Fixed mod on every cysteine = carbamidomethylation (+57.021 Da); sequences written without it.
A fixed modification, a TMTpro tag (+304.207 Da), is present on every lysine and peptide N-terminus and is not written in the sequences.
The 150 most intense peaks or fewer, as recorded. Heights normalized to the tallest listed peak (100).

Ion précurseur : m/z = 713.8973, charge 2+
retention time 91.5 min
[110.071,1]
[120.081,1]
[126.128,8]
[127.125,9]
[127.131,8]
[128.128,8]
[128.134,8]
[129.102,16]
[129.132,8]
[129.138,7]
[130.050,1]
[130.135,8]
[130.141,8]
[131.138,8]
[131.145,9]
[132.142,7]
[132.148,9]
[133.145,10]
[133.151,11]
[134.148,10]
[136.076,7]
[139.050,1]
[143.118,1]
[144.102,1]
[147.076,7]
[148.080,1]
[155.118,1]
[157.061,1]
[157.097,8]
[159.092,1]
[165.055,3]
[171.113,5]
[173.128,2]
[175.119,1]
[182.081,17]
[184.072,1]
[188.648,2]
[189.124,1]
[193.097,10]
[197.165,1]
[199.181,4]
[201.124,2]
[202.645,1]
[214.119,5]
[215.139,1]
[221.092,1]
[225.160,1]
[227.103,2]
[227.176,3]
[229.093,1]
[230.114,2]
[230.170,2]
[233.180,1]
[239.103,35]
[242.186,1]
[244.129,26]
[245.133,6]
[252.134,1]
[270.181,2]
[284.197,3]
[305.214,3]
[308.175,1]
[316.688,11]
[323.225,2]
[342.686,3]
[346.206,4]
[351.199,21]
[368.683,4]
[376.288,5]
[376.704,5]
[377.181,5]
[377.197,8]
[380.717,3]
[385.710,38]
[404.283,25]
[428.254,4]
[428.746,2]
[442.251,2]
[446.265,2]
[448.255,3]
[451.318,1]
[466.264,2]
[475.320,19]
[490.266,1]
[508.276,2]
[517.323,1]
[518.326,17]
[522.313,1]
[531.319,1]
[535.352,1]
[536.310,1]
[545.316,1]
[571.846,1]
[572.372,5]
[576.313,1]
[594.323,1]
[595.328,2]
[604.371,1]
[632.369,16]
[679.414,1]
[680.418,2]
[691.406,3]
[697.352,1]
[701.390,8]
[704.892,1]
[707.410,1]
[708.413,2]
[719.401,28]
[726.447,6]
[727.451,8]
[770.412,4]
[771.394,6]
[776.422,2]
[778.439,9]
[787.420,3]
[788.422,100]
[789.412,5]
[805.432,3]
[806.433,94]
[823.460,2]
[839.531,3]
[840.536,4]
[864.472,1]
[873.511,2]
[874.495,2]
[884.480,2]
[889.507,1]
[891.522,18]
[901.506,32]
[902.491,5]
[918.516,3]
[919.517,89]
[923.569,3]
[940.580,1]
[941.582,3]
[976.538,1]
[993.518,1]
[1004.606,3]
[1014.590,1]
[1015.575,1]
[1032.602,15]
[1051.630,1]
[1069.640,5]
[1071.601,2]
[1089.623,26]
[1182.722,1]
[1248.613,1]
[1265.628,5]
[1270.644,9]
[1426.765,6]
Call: VNNSSLIGVGY
Probability: 99%
Mods: only the fixed ones
Molecular formula: C57[13C]7H104N14[15N]2O20
Monoisotopic mass: 1425.7788 Da
Precursor error: +0.8 ppm
Matched intensity: 70%
Bonds covered: 10 of 10
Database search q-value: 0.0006
Measured neutral mass: 1425.780 Da
Termini: one end was not made by the enzyme
Assignments:
y1 182.081
y2 239.103
y5 508.276
b1 404.283
b2 518.326
b3 632.369
b4 719.401
b5 806.433
b6 919.517
b7 1032.602
b8 1089.623
y2-H2O 221.092
y4-H2O 377.181
b4-H2O 701.390
b5-H2O 788.422
b5-NH3 789.412
b6-H2O 901.506
b6-NH3 902.491
b7-H2O 1014.590
b7-NH3 1015.575
a1 376.288
a3 604.371
a4 691.406
a5 778.439
a6 891.522
a7 1004.606
p-H2O 2+ 704.892
int GV-CO 129.102
int IG-CO 143.118
int GV 157.097
int IG 171.113
int SL-CO 173.128
int LI-CO 199.181
int SL 201.124
int GVG 214.119
int LI 227.176
int NN 229.093
int IGV 270.181
int LIG 284.197
immonium Y 136.076
whole tag 305.214
reporter 126.128
reporter 127.125
reporter 127.131
reporter 128.128
reporter 128.134
reporter 129.132
reporter 129.138
reporter 130.135
reporter 130.141
reporter 131.138
reporter 131.145
reporter 132.142
reporter 132.148
reporter 133.145
reporter 133.151
reporter 134.148

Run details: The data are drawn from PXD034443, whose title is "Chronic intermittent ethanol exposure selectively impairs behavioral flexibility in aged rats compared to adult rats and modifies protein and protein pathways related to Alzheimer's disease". The sample analysed here came from Rattus norvegicus. Experimental condition: material: hippocampus; time: young adult (8 weeks old at start); tmt mix: ethanol gavage and water gavage rats; fraction: 5. Proteolysis was carried out with trypsin. Measurements were performed with Q Exactive HF as the instrument.